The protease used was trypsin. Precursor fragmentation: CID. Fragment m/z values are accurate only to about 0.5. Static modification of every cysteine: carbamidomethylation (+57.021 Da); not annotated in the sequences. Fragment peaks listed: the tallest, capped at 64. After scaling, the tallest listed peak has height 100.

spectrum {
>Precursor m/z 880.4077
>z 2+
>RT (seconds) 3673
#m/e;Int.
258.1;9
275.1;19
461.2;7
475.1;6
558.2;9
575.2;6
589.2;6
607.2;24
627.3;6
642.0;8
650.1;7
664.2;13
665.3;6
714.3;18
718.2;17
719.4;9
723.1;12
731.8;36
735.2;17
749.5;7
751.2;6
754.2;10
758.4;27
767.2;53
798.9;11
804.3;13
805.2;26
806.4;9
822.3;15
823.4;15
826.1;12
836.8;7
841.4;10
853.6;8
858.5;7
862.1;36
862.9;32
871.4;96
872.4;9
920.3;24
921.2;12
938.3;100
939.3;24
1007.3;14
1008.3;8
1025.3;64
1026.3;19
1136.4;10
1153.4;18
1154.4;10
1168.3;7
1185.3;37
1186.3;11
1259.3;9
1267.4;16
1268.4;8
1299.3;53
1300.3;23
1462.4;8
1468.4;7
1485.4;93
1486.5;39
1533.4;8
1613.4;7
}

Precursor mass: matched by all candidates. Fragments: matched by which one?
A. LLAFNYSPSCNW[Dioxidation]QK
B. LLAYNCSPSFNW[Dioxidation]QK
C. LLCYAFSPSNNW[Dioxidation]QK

(B)

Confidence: 90%
Annotated peaks: 275.1 is y(2), 461.2 is b(4), 475.1 is y(3)-H2O, 558.2 is b(5)-NH3, 575.2 is b(5), 589.2 is y(4)-H2O, 607.2 is y(4), 650.1 is y(10) 2+, 718.2 is b(6)-NH3, 731.8 is y(11) 2+, 735.2 is b(6), 754.2 is y(5), 758.4 is y(12)-H2O 2+, 767.2 is y(12) 2+, 804.3 is b(7)-H2O, 805.2 is b(7)-NH3, 806.4 is b(7)-NH3 isotope, 822.3 is b(7), 841.4 is y(6), 871.4 is p-H2O 2+, 920.3 is y(7)-H2O, 938.3 is y(7), 939.3 is y(7) isotope, 1007.3 is y(8)-H2O, 1025.3 is y(8), 1026.3 is y(8) isotope, 1136.4 is b(10)-NH3, 1153.4 is b(10), 1154.4 is b(10) isotope, 1168.3 is y(9)-NH3, 1185.3 is y(9), 1186.3 is y(9) isotope, 1267.4 is b(11), 1268.4 is b(11) isotope, 1299.3 is y(10), 1300.3 is y(10) isotope, 1462.4 is y(11), 1468.4 is b(12)-NH3, 1485.4 is b(12), 1486.5 is b(12) isotope, 1613.4 is b(13)